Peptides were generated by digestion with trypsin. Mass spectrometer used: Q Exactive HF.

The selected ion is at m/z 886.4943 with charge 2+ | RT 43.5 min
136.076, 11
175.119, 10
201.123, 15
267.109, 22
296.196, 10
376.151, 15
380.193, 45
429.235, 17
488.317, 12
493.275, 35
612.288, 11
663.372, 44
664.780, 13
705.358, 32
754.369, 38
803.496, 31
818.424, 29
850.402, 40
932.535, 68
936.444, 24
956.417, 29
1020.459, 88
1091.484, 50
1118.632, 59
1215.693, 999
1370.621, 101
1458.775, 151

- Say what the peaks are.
  175.119 y1; 488.317 y4; 803.496 y7; 932.535 y8; 1118.632 y10; 1215.693 y11; 1458.775 y13; 201.123 b2; 429.235 b4; 663.372 y12-H2O 2+; 296.196 b3-H2O

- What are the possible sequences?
  VTIDQPSVETTISILR
Probability correct: 0.99

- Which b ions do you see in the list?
  b2 and b4.

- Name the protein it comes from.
  AAA+ ATPase domain-containing protein (PPAR00522_LOCUS14052, A0A7S0V7E5, Polytomella parva), residues 296 to 311.

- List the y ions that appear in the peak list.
  y1, y4, y7, y8, y10, y11 and y13.